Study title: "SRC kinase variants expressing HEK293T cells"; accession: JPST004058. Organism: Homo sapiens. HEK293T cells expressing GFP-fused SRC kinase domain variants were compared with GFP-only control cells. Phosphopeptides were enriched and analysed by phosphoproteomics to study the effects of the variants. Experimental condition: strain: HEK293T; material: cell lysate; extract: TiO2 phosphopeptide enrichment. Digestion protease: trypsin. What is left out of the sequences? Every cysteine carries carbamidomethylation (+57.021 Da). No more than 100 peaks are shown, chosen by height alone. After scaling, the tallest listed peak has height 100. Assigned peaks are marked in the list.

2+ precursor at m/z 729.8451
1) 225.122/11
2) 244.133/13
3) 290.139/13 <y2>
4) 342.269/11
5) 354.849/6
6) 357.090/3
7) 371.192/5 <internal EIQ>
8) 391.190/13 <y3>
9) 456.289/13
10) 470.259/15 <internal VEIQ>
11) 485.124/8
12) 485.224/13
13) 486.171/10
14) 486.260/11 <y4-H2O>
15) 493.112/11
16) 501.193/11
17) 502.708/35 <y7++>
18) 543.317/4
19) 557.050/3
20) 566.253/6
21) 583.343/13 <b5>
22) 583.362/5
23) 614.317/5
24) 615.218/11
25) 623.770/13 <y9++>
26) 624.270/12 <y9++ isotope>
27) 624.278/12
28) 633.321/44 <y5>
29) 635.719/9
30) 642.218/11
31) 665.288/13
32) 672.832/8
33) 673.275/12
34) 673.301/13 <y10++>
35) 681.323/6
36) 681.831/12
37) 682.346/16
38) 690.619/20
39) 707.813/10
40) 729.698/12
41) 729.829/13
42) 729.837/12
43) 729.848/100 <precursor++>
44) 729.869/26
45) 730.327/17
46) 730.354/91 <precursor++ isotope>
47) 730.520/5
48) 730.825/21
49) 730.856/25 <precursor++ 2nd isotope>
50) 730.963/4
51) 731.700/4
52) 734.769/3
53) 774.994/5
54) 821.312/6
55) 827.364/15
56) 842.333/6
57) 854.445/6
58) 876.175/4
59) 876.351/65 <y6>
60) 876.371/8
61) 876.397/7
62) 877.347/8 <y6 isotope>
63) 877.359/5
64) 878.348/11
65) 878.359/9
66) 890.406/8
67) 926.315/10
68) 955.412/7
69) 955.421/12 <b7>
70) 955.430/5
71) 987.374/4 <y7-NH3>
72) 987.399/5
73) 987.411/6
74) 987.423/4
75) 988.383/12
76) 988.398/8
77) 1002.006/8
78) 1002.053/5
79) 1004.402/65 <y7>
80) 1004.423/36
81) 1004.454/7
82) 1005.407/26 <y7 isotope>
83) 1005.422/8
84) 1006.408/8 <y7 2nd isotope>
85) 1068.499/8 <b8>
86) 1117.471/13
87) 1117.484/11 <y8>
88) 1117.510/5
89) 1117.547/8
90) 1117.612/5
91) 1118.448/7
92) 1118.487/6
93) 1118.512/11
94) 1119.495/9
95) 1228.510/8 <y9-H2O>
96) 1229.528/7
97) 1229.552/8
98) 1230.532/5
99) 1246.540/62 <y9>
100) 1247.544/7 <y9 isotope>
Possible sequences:
1) LVEIQY(+79.97)ELTDR | 0.99
Chemical formula: C61H100N15O24P
Intensity explained: 50%
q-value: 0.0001
Source protein: ARF GTPase-activating protein GIT2 (GIT2, Q14161)
Residues: 219-229
Organism: Homo sapiens
Order taken from the database: D10-R11